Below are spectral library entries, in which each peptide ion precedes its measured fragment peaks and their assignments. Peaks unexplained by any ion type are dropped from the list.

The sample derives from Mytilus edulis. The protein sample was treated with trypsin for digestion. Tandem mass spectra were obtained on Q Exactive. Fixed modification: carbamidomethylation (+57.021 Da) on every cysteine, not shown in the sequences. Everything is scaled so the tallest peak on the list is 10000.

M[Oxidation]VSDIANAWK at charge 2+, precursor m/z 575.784
84.081 5640 <Imm-K-NH3>, 86.097 7544 <Imm-L/I>, 88.039 775 <Imm-D>,
129.102 4929 <y1-H2O>, 130.086 1390 <y1-NH3>, 147.112 2102 <y1>,
159.091 5195 <Imm-W>, 183.112 945 <b2-CH4SO>, 219.116 10000 <a2>,
247.111 2070 <b2>, 257.124 788 <int ANA>, 333.192 2296 <y2>,
404.230 1187 <y3>, 518.271 1002 <y4>, 589.306 2098 <y5>,
702.389 1458 <y6>, 817.427 1174 <y7>, 904.451 4409 <y8>
Assignment confidence: near certain

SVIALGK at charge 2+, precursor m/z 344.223
60.045 596 <a1>, 72.081 2544 <Imm-V>, 84.081 1492 <Imm-K-NH3>,
86.096 7480 <Imm-L/I>, 101.107 187 <Imm-K>, 129.102 1429 <y1-H2O>,
130.086 556 <y1-NH3>, 147.112 1117 <y1>, 157.133 688 <int IA-CO>,
159.112 10000 <a2>, 169.096 179 <b2-H2O>, 185.128 1318 <int IA>,
185.164 822 <int VI-CO>, 186.122 673 <y2-H2O>, 187.107 1768 <b2>,
204.133 3423 <y2>, 213.159 269 <int VI>, 242.150 111 <int ALG>,
298.212 159 <int IAL>, 317.217 2206 <y3>, 353.217 134 <b4-H2O>,
355.233 125 <int IALG>, 388.253 2101 <y4>, 501.337 2413 <y5>
Assignment confidence: near certain